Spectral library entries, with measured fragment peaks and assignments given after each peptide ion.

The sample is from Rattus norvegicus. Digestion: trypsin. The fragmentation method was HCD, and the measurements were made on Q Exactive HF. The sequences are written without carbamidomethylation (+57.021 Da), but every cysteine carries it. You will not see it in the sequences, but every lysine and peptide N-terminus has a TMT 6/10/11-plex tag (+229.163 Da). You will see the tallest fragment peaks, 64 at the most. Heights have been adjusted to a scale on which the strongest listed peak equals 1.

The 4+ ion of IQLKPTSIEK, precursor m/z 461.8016
102.056; 0.03 immonium E
110.072; 0.14
120.081; 0.06
157.126; 0.02
171.113; 0.06 int(PT-CO)
173.129; 0.04
175.119; 0.04
181.097; 0.05 int(PT-H2O)
199.108; 0.04 int(PT)
216.713; 0.04
222.163; 0.02
230.171; 0.35 tag ion
236.160; 0.04
244.158; 0.05 y(2)-H2O++
248.181; 0.09
250.119; 0.05
268.129; 0.09 int(PTS-H2O)
286.140; 0.02 int(PTS)
313.244; 0.02
315.260; 0.03 a(1)
330.271; 0.05
341.018; 0.03
343.255; 0.10 b(1)
356.231; 0.02
359.029; 0.19
360.281; 0.04
371.560; 0.07
376.276; 0.39 y(1)
380.890; 0.02
386.260; 0.06
429.090; 0.10
452.271; 0.02 y(6)++
457.336; 0.12
470.831; 0.06
471.330; 1.00 b(4)++
487.311; 0.09 y(2)-H2O
488.307; 0.04
489.364; 0.06
502.305; 0.08
504.317; 0.02
505.319; 0.55 y(2)
548.372; 0.02
556.392; 0.03
556.828; 0.03
561.378; 0.03 b(6)-H2O++
570.384; 0.07 b(6)++
570.838; 0.03
583.387; 0.02
584.398; 0.04 b(3)
591.891; 0.03
599.901; 0.08
601.423; 0.03
604.893; 0.17 b(7)-H2O++
606.351; 0.02
613.899; 0.17 b(7)++
618.404; 0.08 y(3)
636.431; 0.05
656.444; 0.03
670.446; 0.02 b(8)++
705.437; 0.08 y(4)
707.456; 0.02
784.532; 0.02
806.484; 0.03 y(5)
903.536; 0.05 y(6)
Chance of being right: 99%